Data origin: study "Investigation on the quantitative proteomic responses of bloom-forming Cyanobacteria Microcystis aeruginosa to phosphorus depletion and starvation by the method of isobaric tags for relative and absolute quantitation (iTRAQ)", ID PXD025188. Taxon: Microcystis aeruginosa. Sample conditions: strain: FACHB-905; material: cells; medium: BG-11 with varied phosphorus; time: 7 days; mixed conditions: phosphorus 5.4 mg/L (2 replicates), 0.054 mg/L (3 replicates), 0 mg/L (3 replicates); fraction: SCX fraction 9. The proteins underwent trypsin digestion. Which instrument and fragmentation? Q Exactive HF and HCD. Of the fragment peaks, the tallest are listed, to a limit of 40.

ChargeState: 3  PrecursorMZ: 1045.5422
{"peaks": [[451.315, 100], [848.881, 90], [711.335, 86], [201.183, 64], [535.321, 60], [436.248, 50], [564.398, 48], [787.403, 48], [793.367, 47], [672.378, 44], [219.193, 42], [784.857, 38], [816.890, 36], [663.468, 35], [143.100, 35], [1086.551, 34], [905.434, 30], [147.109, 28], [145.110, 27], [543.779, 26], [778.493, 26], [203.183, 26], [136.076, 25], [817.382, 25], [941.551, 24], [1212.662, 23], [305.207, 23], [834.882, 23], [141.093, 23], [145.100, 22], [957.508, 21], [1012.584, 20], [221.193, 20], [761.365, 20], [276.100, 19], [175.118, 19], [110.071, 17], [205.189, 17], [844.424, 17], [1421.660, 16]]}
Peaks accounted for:
y1 451.315
b12 2+ 848.881
b10 2+ 711.335
b2 535.321
b1 436.248
y2 564.398
b4 787.403
b3 672.378
b11 2+ 784.857
y3 663.468
b7 1086.551
b7 2+ 543.779
y4 778.493
Imm-Y 136.076
y5 941.551
y8 1212.662
b6 957.508
y6 1012.584
int M(+15.99)Q 276.100
Imm-H 110.071
b5 844.424
b10 1421.660
Candidate peptides:
1. (+304.21)-MVHN(+0.98)GIEYGDM(+15.99)QLIAEAYDVLK(+304.21) - 99%
Chemical formula: C125[13C]14H220N32[15N]2O43S2
Calculated monoisotopic mass: 3133.5925 Da
Matched intensity: 62%
Protein: 6-phosphogluconate dehydrogenase, decarboxylating (MAE_15220, B0JV10)
Species: Microcystis aeruginosa
Measured neutral mass: 3133.605 Da
Residues whose order the peaks leave open: Y8-D10, A15-E16